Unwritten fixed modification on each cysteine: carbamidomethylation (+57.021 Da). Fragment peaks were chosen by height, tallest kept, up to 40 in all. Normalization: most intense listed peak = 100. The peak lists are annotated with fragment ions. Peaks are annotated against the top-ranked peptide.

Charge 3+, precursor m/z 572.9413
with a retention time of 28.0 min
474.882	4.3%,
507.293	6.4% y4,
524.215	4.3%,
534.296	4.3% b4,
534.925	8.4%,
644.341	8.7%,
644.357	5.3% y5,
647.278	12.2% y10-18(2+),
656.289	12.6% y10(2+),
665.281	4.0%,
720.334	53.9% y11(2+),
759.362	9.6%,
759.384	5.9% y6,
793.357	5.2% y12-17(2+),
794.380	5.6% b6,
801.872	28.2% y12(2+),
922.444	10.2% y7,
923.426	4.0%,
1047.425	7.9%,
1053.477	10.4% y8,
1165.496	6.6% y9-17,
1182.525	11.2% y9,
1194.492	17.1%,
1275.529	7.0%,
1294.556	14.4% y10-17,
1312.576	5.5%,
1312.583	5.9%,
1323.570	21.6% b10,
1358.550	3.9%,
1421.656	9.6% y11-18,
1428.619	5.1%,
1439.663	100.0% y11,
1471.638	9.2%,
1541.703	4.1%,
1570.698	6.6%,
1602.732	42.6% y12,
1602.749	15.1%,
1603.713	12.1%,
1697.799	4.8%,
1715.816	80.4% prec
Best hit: LYKQ(+0.98)EMYDHNFVK isolated at M+1 - 40%
Measured neutral mass: 1715.802 Da (M+1 peak)

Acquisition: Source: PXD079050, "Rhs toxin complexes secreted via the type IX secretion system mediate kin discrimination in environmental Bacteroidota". Sample from Chryseobacterium nematophagum. Sample details: material: culture supernatant (secreted proteins); genotype: wild type; time: overnight culture; extract: TCA precipitation. Digested with trypsin. Run on timsTOF HT.